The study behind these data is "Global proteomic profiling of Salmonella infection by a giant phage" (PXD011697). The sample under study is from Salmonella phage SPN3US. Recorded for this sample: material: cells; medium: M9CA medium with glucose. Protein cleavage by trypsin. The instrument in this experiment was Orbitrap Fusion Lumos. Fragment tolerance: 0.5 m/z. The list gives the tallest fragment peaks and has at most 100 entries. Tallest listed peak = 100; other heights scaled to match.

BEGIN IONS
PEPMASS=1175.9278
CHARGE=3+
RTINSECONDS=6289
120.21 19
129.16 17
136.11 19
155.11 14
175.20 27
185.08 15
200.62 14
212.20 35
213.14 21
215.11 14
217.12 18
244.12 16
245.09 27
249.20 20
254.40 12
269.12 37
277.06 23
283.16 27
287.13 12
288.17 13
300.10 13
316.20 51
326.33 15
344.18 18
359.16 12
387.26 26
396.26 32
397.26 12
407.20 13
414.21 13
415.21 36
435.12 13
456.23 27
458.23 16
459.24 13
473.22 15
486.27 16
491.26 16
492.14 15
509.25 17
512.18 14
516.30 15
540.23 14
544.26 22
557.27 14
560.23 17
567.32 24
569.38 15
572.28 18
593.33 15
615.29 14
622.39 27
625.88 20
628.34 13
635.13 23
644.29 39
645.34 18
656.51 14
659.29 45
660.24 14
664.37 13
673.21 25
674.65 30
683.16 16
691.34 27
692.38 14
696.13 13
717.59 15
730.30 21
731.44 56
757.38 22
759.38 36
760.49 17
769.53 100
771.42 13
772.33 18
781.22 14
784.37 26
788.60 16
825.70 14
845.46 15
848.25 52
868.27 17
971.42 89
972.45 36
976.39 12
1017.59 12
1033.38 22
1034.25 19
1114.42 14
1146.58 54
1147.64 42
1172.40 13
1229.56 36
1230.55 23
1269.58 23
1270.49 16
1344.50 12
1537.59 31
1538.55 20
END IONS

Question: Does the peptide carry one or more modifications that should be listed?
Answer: None to report.

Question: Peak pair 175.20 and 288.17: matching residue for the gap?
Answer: Gap 112.97: leucine or isoleucine (L/I), residue mass 113.08.

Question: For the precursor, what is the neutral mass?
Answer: Multiplying (m/z − 1.00728) by 3 gives a neutral mass of 3524.762 Da.

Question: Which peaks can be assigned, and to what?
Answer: 175.20 y1, 288.17 y2, 387.26 y3, 516.30 y4, 644.29 y5, 759.38 y6, 971.42 y8, 486.27 y8++, 1172.40 y10, 1269.58 y11, 1537.59 y14, 769.53 y14++, 277.06 b2, 491.26 b4, 691.34 b6, 1146.58 b10, 622.39 b11++, 731.44 b13++, 845.46 b15++, 473.22 b4-H2O, 560.23 b5-H2O, 1033.38 b9 or y19++, 645.34 y5 isotope, 692.38 b6 isotope, 760.49 y6 isotope, 972.45 y8 isotope, 1147.64 b10 isotope, 1270.49 y11 isotope, 1538.55 y14 isotope

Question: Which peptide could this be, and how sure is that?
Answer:
* FELTSIKDVLPFAVEDAIPGNPSNPDDQEVIR [0.99]

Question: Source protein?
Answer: Uncharacterized protein (SPN3US_0225, G5DEW8), residues 179 to 210.

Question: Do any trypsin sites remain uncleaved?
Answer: 1, namely after K7.

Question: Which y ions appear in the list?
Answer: y1, y2, y3, y4, y5, y6, y8, y10, y11 and y14.

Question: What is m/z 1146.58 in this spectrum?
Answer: At m/z 1146.58 the ion is b10, which denotes the first 10 residues (FELTSIKDVL), charge 1+.